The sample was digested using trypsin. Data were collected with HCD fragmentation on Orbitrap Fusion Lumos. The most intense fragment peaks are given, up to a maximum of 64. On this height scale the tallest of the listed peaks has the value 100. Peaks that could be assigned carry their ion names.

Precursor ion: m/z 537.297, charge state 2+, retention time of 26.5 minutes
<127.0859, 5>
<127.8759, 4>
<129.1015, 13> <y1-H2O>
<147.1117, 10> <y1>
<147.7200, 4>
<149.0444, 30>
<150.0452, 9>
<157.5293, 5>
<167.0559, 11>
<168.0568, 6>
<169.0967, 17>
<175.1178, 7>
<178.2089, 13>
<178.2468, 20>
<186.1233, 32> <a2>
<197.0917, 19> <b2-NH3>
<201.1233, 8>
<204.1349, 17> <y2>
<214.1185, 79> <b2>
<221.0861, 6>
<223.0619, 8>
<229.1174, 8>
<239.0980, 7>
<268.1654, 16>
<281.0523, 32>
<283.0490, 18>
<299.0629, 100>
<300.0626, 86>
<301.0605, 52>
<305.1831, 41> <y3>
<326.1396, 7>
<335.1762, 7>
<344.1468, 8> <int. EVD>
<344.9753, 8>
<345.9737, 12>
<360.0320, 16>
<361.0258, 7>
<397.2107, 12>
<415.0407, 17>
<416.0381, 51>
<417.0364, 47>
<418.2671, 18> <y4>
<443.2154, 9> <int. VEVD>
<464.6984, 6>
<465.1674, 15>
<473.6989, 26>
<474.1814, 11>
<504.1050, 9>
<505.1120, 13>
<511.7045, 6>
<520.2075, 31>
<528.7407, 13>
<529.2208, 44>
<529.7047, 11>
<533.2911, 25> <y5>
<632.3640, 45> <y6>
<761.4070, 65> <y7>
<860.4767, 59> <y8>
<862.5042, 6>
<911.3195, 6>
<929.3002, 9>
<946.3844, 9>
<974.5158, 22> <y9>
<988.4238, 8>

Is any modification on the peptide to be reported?
No modifications to list.

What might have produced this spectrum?
- VNVEVDITGK: 99%

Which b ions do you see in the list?
b2.

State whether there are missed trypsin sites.
No site was missed.

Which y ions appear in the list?
y1, y2, y3, y4, y5, y6, y7, y8 and y9.

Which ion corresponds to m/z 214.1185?
The ion observed at m/z 214.1185 is b2. It represents the first 2 residues (VN), charge 1+.